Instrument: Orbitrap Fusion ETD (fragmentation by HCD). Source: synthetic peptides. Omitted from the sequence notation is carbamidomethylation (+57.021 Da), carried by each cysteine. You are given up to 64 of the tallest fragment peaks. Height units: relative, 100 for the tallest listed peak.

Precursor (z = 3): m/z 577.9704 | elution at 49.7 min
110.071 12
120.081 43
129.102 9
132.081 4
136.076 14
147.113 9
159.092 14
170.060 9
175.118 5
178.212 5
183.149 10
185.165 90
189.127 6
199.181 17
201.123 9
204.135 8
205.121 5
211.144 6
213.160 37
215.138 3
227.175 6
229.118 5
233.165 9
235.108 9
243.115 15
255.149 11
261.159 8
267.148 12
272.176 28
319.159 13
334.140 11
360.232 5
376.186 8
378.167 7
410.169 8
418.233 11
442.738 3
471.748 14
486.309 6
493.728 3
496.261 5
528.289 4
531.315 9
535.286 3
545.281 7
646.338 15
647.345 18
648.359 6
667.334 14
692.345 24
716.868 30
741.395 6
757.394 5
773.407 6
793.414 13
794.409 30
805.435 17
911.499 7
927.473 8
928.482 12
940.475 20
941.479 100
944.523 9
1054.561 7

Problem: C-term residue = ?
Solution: R = arginine.

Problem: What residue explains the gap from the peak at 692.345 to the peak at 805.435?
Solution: A difference of 113.090 is observed; it matches leucine or isoleucine (L/I), residue mass 113.084.

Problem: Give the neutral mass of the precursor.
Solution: It comes to 1730.889 Da, via (m/z − 1.00728) × 3.

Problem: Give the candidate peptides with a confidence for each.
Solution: WIVDYIHIFGQGQR (prob. 0.99)

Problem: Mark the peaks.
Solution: y1+ at 175.12 | y5+ at 545.28 | y6+ at 692.35 | y7+ at 805.44 | y8++ at 471.75 | y9++ at 528.29 | y11++ at 667.33 | y12++ at 716.87 | y13++ at 773.41 | b7+ at 927.47 | a2+ at 272.18 | int. VDY at 378.17 | immonium H at 110.07 | immonium F at 120.08 | immonium Y at 136.08 | immonium W at 159.09

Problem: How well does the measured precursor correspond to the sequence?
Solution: The m/z should be 577.9704 in theory, so the error is +0.1 ppm.

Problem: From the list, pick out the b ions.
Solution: b7.

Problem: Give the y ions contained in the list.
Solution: y1, y5, y6, y7, y8, y9, y11, y12 and y13.

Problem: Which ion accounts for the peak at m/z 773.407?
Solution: m/z: 773.407 | Ion: y13++ | Description: the last 13 residues (IVDYIHIFGQGQR), charge 2+